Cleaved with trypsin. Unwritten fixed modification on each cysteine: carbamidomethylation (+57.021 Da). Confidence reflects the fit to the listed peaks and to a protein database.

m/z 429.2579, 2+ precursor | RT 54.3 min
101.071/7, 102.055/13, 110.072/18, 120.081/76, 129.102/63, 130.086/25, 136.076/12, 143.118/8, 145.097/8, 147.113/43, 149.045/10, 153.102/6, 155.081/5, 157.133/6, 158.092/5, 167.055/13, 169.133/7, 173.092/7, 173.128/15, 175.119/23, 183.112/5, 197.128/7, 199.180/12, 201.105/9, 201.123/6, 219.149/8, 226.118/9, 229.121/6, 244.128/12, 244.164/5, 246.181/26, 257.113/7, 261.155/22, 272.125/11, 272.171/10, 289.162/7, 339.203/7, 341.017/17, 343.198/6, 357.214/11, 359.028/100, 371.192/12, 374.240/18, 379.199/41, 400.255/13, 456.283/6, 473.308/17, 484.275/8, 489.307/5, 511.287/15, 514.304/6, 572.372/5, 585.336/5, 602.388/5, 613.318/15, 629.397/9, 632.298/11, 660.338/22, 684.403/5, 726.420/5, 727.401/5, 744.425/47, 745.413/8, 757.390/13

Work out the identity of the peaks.
129.102 y1-H2O
130.086 y1-NH3
147.113 y1
201.123 a2
229.121 b2
244.128 y2-NH3
261.155 y2
272.125 internal-N(deam)GV
357.214 y3-NH3
371.192 internal-N(deam)GVV
374.240 y3
456.283 y4-NH3
473.308 y4
484.275 b5
572.372 y5
629.397 y6
727.401 y7-NH3
744.425 y7

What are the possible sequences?
LN(deam)GVVLNK
Est. probability: 99%

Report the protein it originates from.
Solute carrier family 12 member 7 (Slc12a7, Q9WVL3), residues 1023 to 1030.

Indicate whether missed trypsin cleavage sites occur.
None were missed.